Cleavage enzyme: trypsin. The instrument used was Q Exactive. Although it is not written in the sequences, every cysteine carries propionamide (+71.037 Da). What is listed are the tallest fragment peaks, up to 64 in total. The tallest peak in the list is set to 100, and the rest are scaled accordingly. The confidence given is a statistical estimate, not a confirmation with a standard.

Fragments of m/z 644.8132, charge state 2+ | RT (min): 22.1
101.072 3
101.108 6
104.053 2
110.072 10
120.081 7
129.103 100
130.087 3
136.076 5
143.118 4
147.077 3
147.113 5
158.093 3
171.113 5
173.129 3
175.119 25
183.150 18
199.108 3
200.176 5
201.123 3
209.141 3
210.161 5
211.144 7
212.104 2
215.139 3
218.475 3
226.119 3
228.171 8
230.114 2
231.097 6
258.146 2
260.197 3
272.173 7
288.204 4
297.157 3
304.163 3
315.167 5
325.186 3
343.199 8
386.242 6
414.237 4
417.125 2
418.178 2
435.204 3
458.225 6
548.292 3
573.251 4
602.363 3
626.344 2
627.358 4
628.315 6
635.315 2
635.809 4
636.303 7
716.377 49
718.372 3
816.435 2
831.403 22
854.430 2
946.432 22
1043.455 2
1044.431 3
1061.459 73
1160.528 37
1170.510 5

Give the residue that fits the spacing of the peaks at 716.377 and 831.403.
They sit 115.026 apart, and that matches aspartate (D) (residue mass 115.027).

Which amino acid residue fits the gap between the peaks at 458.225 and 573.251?
Spacing 115.026 -> aspartate (D), residue mass 115.027.

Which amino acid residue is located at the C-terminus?
Arginine, symbol R.

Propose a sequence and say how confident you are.
KVDDDAPLMER
Match confidence: 99%
Close rivals: none close

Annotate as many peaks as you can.
y1 +R (175.119) | y2 +E (304.163) | y3 +M (435.204) | y4 +L (548.292) | y6 +AP (716.377) | y7 +D (831.403) | y8 +D (946.432) | y9 +D (1061.459) | y10 +V (1160.528) | b2 +KV (228.171) | b3 +D (343.199) | b4 +D (458.225) | b5 +D (573.251) | b8 +APL (854.430) | y1-NH3 (158.093) | y3-NH3 (418.178) | y5-NH3 (628.315) | y9-H2O (1043.455) | y9-NH3 (1044.431) | b2-H2O (210.161) | b2-NH3 (211.144) | b3-H2O (325.186) | a1 (101.108) | a2 (200.176) | parent-H2O++ (635.809) | parent-NH3++ (636.303) | DDDA internal (417.125) | immonium M (104.053)

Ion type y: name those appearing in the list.
y1, y2, y3, y4, y6, y7, y8, y9 and y10.